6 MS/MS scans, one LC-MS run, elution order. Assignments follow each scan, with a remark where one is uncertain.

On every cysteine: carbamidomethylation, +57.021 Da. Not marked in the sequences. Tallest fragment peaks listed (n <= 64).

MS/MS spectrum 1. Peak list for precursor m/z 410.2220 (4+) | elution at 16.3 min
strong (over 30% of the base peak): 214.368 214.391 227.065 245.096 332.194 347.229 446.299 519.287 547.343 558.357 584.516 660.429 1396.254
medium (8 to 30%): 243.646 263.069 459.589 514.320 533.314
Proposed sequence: EDSQRPGAHLTVK[Lactyl]K
Probability: 40%
Observed mass: 1636.859 Da
Fragment assignments: 227.07 b2-H2O, 347.23 y2, 446.30 y3, 514.32 int(LTVK[Lactyl]), 547.34 y4, 660.43 y5

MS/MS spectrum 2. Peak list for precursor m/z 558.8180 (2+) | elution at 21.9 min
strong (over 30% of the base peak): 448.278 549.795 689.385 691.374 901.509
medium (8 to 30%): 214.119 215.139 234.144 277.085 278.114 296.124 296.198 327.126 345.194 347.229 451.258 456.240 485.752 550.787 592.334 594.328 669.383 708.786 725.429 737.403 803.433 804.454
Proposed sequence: LTVNPGTK[Lactyl]SK
Probability: 85%
Explained intensity: 32%
Cleavages seen: 5 of 9
Observed mass: 1115.621 Da
Residues the ladder does not order: L1-T2, G6-K8, S9-K10
Fragment assignments: 215.14 b2, 234.14 y2, 296.20 b3-H2O, 345.19 y6^2, 592.33 y5, 689.39 y6, 803.43 y7

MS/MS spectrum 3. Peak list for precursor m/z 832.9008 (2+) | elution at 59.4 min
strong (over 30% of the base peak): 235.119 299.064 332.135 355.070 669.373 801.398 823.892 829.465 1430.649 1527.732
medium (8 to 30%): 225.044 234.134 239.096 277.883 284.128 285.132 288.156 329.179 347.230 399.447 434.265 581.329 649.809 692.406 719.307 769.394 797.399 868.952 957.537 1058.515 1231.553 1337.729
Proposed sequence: HPDASVNFSEFSK[Lactyl]K
Probability: 85%
Explained intensity: 40%
Cleavages seen: 7 of 13
Observed mass: 1663.787 Da
Residues the ladder does not order: D3-V6, N7-F8, S9-E10, K13-K14
Fragment assignments: 235.12 b2, 288.16 int(SK[Lactyl]), 332.14 b3-H2O, 347.23 y2, 434.27 y3, 581.33 y4, 797.40 y6, 823.89 prec-H2O^2, 1058.52 y8, 1527.73 y13

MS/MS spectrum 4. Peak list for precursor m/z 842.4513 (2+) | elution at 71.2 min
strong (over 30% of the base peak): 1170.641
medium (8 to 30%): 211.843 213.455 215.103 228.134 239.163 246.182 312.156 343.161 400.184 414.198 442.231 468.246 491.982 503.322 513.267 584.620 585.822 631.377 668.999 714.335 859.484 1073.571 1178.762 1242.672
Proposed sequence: VDINAPDVEVQGK[Lactyl]VK selected as M+1
Probability: 90%
Explained intensity: 63%
Cleavages seen: 7 of 14
Observed mass: 1682.888 Da (M+1 peak)
Residues the ladder does not order: V1-D2, I3-N4, P6-V8, E9-V10, G12-K13, V14-K15
Fragment assignments: 215.10 b2, 228.13 int(IN), 246.18 y2, 312.16 int(PDV), 343.16 int(DIN), 414.20 int(DINA), 442.23 b4, 503.32 y4, 513.27 b5, 585.82 y10^2, 631.38 y5, 859.48 y7, 1170.64 y10

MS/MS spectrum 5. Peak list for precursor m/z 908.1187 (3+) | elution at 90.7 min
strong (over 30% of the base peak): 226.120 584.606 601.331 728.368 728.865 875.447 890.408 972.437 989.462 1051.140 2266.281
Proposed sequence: DPSSGQEVATPPVPQLQVCEPK[Lactyl]ER selected as M+2
Probability: 35%
Observed mass: 2721.334 Da (M+2 peak)
Fragment assignments: 226.12 int(PQ), 601.33 y4, 728.37 y11^2, 728.87 y11^2 13C, 890.41 y6, 972.44 b10, 989.46 y7

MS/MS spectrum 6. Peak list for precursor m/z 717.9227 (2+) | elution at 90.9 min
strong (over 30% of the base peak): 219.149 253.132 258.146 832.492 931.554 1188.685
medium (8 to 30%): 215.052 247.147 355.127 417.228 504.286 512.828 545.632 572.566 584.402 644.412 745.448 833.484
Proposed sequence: VFSGLVSTGLK[Lactyl]VR
Probability: 40%
Observed mass: 1433.831 Da
Fragment assignments: 219.15 a2, 247.15 b2, 258.15 int(SGL), 504.29 b5, 644.41 y5, 745.45 y6, 832.49 y7, 931.55 y8, 1188.69 y11

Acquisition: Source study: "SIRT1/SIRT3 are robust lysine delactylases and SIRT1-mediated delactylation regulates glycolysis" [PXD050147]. Sample origin: Homo sapiens. The study asks whether the sirtuins SIRT1 and SIRT3 remove lysine lactylation (Kla) and which proteins they target. Proteins from wild-type, SIRT1 knockout and SIRT3 knockout HepG2 cells were digested, and lactylated or acetylated peptides were enriched with pan-specific antibodies and quantified. Sample details: strain: HepG2; material: cells; health: hepatoblastoma; genotype: SIRT1 knockout; extract: lysine lactylation peptide enrichment (pan anti-Kla). Enzyme: trypsin. Mass spectrometer Q Exactive HF, fragmentation HCD.